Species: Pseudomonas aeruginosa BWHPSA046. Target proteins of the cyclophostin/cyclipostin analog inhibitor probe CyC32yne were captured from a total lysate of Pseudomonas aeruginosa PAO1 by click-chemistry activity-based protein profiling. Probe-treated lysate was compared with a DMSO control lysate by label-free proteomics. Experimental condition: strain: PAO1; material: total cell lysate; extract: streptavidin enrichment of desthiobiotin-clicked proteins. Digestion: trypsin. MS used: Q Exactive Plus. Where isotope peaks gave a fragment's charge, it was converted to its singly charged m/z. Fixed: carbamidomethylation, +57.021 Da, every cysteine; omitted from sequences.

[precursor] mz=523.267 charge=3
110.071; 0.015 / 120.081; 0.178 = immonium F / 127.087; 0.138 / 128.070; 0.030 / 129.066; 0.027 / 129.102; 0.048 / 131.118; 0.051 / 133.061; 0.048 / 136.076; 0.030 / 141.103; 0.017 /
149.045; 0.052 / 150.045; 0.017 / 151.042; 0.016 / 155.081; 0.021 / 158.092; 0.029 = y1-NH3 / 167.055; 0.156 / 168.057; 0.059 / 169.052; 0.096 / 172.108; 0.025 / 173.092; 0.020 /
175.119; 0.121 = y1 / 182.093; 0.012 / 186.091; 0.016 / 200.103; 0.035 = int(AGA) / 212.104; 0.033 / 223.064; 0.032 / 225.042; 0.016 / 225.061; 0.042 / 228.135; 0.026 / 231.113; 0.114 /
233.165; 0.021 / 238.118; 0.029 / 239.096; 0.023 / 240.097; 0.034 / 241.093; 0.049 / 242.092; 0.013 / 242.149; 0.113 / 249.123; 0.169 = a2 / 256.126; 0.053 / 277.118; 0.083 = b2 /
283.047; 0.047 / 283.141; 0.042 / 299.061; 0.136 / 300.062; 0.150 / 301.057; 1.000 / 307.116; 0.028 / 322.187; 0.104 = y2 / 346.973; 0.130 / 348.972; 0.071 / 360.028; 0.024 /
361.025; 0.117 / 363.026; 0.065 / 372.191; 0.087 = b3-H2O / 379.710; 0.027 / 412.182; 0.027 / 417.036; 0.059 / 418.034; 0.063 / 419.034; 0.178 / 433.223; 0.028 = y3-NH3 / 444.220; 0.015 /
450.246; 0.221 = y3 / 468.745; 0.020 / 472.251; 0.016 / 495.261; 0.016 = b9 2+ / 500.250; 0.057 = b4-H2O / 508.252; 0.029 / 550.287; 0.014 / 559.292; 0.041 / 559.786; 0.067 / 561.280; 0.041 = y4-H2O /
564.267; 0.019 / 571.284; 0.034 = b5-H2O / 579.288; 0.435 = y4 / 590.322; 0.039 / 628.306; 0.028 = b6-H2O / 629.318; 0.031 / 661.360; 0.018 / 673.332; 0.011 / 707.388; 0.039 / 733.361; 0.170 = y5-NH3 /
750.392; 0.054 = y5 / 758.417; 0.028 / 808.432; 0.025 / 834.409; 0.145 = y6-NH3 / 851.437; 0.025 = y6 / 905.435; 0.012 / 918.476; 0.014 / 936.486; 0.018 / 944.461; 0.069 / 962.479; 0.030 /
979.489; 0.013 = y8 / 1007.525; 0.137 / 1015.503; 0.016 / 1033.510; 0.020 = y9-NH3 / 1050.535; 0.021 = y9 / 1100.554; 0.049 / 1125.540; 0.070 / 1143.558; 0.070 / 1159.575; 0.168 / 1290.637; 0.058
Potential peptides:
* EFLQAGATK[Carbamyl]EQFR (90%)
Calculated monoisotopic mass: 1566.7791 Da | Bond coverage: 9 of 12 | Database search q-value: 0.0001 | Protein: DNA-directed RNA polymerase subunit beta (rpoB, Q51561) | Location: 37-49 | Organism: Pseudomonas aeruginosa | Precursor neutral mass: 1566.779 Da